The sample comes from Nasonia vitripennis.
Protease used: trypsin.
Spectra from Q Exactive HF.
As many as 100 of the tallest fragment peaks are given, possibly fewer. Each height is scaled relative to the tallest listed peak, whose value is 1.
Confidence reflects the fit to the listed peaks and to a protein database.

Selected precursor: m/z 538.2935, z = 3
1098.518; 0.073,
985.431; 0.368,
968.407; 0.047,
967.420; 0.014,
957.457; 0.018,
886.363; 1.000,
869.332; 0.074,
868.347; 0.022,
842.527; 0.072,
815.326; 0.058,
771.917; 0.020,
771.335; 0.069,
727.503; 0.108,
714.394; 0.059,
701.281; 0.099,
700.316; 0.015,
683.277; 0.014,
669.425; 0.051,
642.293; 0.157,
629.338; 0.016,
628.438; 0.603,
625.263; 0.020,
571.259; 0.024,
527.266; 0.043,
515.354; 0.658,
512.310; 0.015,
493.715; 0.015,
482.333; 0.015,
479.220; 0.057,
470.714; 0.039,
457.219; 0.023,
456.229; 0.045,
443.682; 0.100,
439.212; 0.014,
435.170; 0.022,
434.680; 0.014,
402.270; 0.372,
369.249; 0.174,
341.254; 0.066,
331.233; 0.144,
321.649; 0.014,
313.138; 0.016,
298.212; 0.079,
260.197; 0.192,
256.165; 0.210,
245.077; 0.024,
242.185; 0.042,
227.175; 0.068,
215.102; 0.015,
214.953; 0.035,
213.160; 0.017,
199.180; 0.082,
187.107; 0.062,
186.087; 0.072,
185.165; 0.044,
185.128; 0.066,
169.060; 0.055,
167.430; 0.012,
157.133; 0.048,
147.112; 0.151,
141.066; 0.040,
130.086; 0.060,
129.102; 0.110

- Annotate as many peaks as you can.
  886.36: b8, 515.35: y5, 628.44: y6, 402.27: y4, 985.43: b9, 256.17: internal IAA, 260.20: y2, 369.25: internal IIAA, 642.29: b6, 147.11: y1, 331.23: y3, 129.10: y1-H2O, 727.50: y7, 443.68: b8++, 199.18: internal II-CO, 298.21: internal IIA, 869.33: b8-NH3, 1098.52: b10, 842.53: y8, 186.09: b2, 771.34: b7, 227.18: internal II, 185.13: internal IA, 187.11: internal DV-CO, 130.09: y1-NH3, 714.39: y13++, 169.06: b2-NH3, 157.13: internal IA-CO, 968.41: b9-NH3, 456.23: b4, 185.17: internal VI-CO, 527.27: b5, 242.19: y2-H2O, 245.08: internal DE, 435.17: b8-NH3++, 868.35: b8-H2O, 625.26: b6-NH3, 213.16: internal VI, 313.14: b6-NH3++, 215.10: internal DV, 434.68: b8-H2O++, 967.42: b9-H2O, 321.65: b6++

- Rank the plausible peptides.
  ANNRADEDVIIAALK [firm, 99%]